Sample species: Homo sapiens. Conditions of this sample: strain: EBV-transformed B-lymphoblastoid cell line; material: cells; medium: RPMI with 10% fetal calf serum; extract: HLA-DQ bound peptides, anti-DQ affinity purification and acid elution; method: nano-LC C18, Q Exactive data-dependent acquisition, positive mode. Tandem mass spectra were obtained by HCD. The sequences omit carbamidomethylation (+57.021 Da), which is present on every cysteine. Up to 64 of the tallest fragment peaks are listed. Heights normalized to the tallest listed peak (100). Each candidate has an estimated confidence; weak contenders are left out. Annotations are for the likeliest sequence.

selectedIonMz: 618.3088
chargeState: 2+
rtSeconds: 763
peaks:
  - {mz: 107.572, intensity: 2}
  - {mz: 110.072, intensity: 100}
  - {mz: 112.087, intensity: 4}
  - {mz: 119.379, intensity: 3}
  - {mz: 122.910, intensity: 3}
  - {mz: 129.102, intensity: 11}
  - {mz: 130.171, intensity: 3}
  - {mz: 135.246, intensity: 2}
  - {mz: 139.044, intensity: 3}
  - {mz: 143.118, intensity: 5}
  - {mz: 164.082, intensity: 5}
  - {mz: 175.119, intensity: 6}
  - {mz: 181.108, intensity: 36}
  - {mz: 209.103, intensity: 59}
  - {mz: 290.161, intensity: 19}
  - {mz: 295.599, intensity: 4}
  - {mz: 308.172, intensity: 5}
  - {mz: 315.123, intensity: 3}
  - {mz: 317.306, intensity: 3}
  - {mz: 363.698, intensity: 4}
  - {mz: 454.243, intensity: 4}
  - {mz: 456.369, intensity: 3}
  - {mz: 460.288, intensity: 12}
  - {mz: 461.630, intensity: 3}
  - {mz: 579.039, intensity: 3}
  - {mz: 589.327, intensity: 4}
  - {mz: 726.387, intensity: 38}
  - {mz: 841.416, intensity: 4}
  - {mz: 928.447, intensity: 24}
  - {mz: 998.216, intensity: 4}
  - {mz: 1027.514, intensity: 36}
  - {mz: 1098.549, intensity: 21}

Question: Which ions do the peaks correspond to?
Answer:
mz,ion
175.119,y1 +R
460.288,y4 +ATL
589.327,y5 +E
726.387,y6 +H
363.698,y6++
841.416,y7 +D
928.447,y8 +S
1027.514,y9 +V
1098.549,y10 +A
209.103,b2 +HA
308.172,b3 +V
290.161,b3-H2O
181.108,a2
110.072,H immonium
112.087,R-NH3 immonium

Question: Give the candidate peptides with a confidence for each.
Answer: HAVSDHEATLR (confidence 99%)

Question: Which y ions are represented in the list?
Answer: y1, y4, y5, y6, y7, y8, y9 and y10.